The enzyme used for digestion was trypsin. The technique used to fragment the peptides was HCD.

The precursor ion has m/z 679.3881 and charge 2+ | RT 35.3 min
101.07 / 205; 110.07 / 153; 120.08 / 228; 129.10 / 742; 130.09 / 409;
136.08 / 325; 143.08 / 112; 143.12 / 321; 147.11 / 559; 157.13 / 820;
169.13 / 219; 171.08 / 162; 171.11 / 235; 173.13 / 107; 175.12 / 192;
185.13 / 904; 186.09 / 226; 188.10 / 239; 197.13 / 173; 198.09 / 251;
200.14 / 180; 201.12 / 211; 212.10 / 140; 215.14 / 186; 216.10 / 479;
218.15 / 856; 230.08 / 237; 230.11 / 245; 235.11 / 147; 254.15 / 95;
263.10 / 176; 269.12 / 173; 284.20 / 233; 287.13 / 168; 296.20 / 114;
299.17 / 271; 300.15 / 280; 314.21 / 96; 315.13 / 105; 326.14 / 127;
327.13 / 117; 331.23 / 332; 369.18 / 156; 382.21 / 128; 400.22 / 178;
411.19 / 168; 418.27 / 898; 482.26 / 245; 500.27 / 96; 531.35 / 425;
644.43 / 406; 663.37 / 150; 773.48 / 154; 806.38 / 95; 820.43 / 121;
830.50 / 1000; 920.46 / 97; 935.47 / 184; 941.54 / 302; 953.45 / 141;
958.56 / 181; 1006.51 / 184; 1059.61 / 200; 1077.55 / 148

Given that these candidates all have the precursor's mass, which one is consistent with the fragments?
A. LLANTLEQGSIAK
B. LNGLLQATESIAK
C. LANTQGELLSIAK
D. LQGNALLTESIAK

Choice C (LANTQGELLSIAK). Matched b and y ions by option: 4 for A, 4 for B, 13 for C and 6 for D.

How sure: confident
Fragment matches:
y1+ 147.11
y2+ 218.15
y3+ 331.23
y4+ 418.27
y5+ 531.35
y6+ 644.43
y7+ 773.48
y8+ 830.50
y9+ 958.56
y10+ 1059.61
b2+ 185.13
b3+ 299.17
b4+ 400.22
y1-H2O+ 129.10
y1-NH3+ 130.09
y2-H2O+ 200.14
y2-NH3+ 201.12
y3-NH3+ 314.21
y9-NH3+ 941.54
b4-H2O+ 382.21
a2+ 157.13
internal AN 186.09
internal NT-CO 188.10
internal NT-H2O 198.09
internal TQ-H2O 212.10
internal NT 216.10
internal TQ 230.11
internal ANT-H2O 269.12
internal ANT 287.13
internal GEL 300.15
internal QGE 315.13
Imm-Q 101.07